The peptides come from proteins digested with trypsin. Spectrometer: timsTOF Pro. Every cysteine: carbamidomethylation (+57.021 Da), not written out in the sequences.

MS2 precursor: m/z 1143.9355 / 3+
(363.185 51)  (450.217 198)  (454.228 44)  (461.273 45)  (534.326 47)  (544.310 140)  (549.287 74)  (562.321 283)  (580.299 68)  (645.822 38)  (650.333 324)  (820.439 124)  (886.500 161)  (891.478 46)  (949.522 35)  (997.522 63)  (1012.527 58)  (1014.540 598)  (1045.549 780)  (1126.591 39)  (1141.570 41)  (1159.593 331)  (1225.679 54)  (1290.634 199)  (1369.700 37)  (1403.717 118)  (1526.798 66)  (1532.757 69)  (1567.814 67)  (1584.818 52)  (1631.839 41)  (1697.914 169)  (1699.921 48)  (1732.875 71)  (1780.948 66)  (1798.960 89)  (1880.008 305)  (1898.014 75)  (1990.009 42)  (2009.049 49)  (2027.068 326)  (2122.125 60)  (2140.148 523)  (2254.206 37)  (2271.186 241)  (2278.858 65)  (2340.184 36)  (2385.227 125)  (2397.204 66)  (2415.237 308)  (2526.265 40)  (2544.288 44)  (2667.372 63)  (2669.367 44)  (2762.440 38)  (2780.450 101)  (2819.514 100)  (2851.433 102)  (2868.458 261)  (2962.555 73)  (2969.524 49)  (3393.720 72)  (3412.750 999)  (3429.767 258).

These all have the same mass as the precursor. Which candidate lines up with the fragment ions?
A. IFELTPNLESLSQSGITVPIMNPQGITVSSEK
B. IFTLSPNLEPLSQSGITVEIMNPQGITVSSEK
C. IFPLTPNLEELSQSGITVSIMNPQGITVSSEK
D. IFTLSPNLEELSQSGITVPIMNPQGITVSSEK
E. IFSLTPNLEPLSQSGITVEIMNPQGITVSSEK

IFSLTPNLEPLSQSGITVEIMNPQGITVSSEK, listed as E. Match counts for b and y ions: 17 for A, 31 for B, 17 for C, 22 for D and 33 for E.

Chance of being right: 99%
Peak annotations: 363.185 is y3; 450.217 is y4; 454.228 is internal-PNLE; 461.273 is b4; 534.326 is a5; 544.310 is b5-H2O; 549.287 is y5; 562.321 is b5; 580.299 is y11(2+); 645.822 is y12(2+); 650.333 is y6; 820.439 is y8; 886.500 is b8; 1045.549 is y10; 1159.593 is y11; 1225.679 is b11; 1290.634 is y12; 1403.717 is y13; 1532.757 is y14; 1584.818 is b15; 1631.839 is y15; 1697.914 is b16; 1732.875 is y16; 1780.948 is b17-H2O; 1798.960 is b17; 1880.008 is b18-H2O; 1898.014 is b18; 1990.009 is y19; 2009.049 is b19-H2O; 2027.068 is b19; 2122.125 is b20-H2O; 2140.148 is b20; 2271.186 is b21; 2385.227 is b22; 2415.237 is y23; 2526.265 is y24-H2O; 2544.288 is y24; 2667.372 is b25; 2762.440 is b26-H2O; 2780.450 is b26; 2851.433 is y27-NH3; 2868.458 is y27; 2962.555 is b28-H2O; 2969.524 is y28; 3429.767 is p